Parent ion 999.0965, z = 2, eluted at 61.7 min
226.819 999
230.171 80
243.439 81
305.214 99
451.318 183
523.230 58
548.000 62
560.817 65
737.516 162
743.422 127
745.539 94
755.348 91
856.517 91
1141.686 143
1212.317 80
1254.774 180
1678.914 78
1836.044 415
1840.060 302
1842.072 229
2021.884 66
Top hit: (tmtpro)-K(tmtpro)FQEIYEK(tmtpro)
How sure: 0.98
Other contenders: n/a
Mods: a TMTpro tag on the N-terminus, a TMTpro tag on K1 and a TMTpro tag on K8
Elemental formula: C75[13C]21H152N14[15N]6O24
Precursor mass error: -1.5 ppm
Cleavages seen: 4 of 7
Taxon: Bdellovibrio bacteriovorus
Residues whose order the peaks leave open: F2-E4, Y6-E7
Ion assignments:
m/z 451.318: y1
m/z 1254.774: b5
m/z 737.516: b1
m/z 1141.686: b4
m/z 743.422: y3
m/z 305.214: whole tag
m/z 856.517: y4

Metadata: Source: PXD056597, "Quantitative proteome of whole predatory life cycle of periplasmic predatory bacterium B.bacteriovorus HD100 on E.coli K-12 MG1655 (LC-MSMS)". The sample was obtained from Bdellovibrio bacteriovorus HD100. Conditions of this sample: strain: HD100 and K-12 MG1655; material: cell pellet; genotype: wild type; medium: Ca/HEPES buffer. Enzyme used for proteolysis: trypsin. Tandem mass spectra were obtained on Orbitrap Fusion Lumos.